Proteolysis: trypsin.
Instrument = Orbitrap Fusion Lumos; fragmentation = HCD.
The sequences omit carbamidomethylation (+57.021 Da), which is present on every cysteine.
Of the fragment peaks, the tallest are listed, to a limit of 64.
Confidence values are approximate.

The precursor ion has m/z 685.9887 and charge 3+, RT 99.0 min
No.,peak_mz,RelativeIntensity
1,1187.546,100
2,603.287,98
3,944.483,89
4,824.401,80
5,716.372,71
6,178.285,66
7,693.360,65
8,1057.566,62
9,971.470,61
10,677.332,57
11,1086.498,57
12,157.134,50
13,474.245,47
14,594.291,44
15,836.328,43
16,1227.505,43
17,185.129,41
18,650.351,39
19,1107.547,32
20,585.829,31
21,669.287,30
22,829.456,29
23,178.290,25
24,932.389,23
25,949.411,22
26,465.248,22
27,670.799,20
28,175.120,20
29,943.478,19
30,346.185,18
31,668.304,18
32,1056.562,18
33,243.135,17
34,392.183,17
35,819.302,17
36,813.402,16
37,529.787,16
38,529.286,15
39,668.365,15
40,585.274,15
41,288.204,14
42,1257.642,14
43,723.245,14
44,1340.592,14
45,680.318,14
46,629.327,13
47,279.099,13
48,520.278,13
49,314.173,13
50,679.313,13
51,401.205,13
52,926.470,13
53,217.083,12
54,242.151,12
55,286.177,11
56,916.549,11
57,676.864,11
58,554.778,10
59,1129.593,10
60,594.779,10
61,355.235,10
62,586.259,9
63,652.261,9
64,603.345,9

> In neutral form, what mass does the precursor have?
Multiplying (m/z − 1.00728) by 3 gives a neutral mass of 2054.944 Da.

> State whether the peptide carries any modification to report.
No modification to report.

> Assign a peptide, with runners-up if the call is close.
CFEDNGLLYDLLEQNGR, probability 99%

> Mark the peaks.
175.120 (y1) | 346.185 (y3) | 474.245 (y4) | 603.287 (y5) | 716.372 (y6) | 829.456 (y7) | 944.483 (y8) | 1107.547 (y9) | 723.245 (b6) | 836.328 (b7) | 949.411 (b8) | 1227.505 (b10) | 1340.592 (b11) | 585.274 (y5-H2O) | 586.259 (y5-NH3) | 926.470 (y8-H2O) | 819.302 (b7-NH3) | 932.389 (b8-NH3) | 680.318 (p-NH3³⁺) | 392.183 (int LYD)

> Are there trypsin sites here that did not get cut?
Zero missed sites.

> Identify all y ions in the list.
y1, y3, y4, y5, y6, y7, y8 and y9.